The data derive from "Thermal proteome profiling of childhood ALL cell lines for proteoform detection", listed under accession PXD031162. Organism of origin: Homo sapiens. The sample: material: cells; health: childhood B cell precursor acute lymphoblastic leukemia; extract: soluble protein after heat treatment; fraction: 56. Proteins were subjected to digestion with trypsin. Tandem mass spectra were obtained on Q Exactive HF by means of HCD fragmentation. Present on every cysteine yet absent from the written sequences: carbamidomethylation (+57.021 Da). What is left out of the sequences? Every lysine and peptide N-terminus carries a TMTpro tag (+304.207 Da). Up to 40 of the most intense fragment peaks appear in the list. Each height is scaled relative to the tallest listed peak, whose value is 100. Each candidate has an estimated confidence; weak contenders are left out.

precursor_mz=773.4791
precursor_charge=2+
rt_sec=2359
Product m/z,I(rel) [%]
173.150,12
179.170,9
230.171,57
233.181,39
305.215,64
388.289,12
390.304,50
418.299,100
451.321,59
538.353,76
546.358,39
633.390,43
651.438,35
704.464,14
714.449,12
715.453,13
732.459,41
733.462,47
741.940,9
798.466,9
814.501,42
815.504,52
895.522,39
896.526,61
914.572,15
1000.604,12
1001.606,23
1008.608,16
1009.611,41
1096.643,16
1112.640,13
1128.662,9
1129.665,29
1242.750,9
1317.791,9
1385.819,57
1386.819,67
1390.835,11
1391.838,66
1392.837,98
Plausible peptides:
1) IQSVYISK	confident, 99%
PTMs: only the fixed ones
Formula: C59[13C]14H122N12[15N]4O19
Calculated monoisotopic mass: 1544.9423 Da
Error: +0.9 ppm
Backbone bonds with an ion: 7 of 7
Protein match: X-ray repair cross-complementing protein 6 (XRCC6, P12956)
Position in protein: 67-74
Taxon: Homo sapiens
Precursor neutral mass: 1544.944 Da
Residues the ladder does not order: none
Fragment ions: b(1) (418.30); y(2) (538.35); tag ion (305.22); y(1) (451.32); a(1) (390.30); b(3) (633.39); y(4) (814.50); b(4) (732.46); b(5) (895.52); b(2) (546.36); y(3) (651.44); b(6) (1008.61); a(4) (704.46); b(4)-H2O (714.45); y(6) (1000.60); y(7) (1128.66)